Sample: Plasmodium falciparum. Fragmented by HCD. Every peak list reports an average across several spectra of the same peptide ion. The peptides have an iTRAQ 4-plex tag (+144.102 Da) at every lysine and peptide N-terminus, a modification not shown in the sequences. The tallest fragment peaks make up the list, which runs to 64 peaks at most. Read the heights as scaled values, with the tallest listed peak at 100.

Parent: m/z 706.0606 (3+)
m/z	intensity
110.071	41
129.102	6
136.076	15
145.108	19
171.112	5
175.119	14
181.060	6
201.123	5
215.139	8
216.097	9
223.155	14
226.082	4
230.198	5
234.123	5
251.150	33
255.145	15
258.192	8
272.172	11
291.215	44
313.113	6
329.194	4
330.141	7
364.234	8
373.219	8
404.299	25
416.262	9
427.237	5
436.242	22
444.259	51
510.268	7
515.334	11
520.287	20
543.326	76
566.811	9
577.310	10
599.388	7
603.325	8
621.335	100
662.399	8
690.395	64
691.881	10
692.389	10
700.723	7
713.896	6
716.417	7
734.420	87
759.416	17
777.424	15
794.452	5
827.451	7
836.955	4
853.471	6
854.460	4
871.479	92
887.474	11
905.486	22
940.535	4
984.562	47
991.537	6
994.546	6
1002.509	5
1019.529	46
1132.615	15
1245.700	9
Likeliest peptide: LGEVFSQNILHLTFTPR
Probability correct: 99%
Mods: only the fixed ones
Elemental formula: C95[13C]3H154N25[15N]O26
Calculated mass: 2115.1599 Da
Cleavages seen: 15 of 16
Fragment ions:
621.335  y5
871.479  y7
734.420  y6
543.326  b4
690.395  b5
444.259  b3
984.562  y8
1019.529  b8
110.071  immonium H
251.150  LH internal
436.242  y7^2+
905.486  b7
520.287  y4
145.108  whole tag
759.416  b6-H2O
255.145  y2-NH3
1132.615  b9
777.424  b6
175.119  y1
223.155  LH-CO internal
272.172  y2
887.474  b7-H2O
515.334  a4
692.389  b11^2+ isotope
691.881  b11^2+
416.262  a3
216.097  SQ internal
1245.700  b10
258.192  b1
373.219  y3
603.325  y5-H2O
364.234  ILH internal
662.399  a5
215.139  LT internal
330.141  SQN internal
853.471  y7-H2O
991.537  a8
713.896  y12^2+
427.237  y7-H2O^2+
230.198  a1
1002.509  b8-NH3
854.460  y7-NH3
836.955  y14^2+